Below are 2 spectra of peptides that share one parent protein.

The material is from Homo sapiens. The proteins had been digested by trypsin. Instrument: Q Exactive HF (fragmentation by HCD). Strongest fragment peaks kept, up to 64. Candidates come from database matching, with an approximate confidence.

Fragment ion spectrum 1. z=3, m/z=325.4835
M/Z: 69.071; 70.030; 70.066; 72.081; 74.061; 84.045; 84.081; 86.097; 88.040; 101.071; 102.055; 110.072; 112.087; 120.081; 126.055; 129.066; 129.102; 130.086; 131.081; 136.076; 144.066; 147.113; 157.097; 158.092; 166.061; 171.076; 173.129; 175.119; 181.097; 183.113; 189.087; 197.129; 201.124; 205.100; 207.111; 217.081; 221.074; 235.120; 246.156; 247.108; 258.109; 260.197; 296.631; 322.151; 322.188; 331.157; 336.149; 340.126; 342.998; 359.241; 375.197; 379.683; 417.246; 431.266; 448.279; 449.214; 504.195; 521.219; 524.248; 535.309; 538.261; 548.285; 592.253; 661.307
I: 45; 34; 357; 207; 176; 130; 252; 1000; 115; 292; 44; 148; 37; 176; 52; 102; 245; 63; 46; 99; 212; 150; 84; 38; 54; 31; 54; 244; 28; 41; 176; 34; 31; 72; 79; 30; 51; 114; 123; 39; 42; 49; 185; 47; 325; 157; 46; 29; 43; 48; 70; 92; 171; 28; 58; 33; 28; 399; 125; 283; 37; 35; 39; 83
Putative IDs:
#1 DTPHSDFR - 98%
Fragment assignments:
70.066  Imm-P
74.061  Imm-T
88.040  a1
110.072  Imm-H
112.087  Imm-R-NH3
120.081  Imm-F
158.092  y1-NH3
175.119  y1
189.087  a2
217.081  b2
322.151  y5-H2O++
322.188  y2
331.157  y5++
340.126  int. HSD
379.683  y6++
524.248  y4
661.307  y5

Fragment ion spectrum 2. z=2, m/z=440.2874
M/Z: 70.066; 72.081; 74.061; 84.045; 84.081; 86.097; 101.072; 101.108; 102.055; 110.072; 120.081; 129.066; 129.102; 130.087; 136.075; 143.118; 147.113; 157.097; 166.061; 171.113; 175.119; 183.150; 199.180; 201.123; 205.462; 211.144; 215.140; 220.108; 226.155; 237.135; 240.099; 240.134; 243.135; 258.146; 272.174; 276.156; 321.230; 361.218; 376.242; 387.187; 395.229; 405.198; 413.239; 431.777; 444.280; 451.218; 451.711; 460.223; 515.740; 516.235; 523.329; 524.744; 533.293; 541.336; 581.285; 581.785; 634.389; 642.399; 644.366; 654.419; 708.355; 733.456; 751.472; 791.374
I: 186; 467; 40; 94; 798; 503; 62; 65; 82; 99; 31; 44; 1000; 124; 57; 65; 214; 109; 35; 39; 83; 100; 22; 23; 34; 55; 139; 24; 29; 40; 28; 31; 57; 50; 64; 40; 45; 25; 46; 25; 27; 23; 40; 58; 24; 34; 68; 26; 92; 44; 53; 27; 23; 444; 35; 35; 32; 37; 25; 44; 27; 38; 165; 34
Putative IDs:
#1 KPLPPTVK - 99%
Fragment assignments:
70.066  Imm-P
72.081  Imm-V
74.061  Imm-T
84.081  Imm-K-NH3
86.097  Imm-L/I
101.108  a1
129.102  y1-H2O
130.087  y1-NH3
147.113  y1
226.155  b2
321.230  b3-H2O
376.242  y7++
395.229  int. PPTV
431.777  precursor-NH3++
444.280  y4
523.329  y5-H2O
541.336  y5
634.389  b6
654.419  y6
733.456  b7
751.472  y7

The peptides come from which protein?
RNA-binding protein 6 (RBM6, P78332).

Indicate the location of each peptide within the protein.
DTPHSDFR (251-258), KPLPPTVK (880-887).

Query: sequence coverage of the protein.
1% of the protein: 16 of 1123 residues.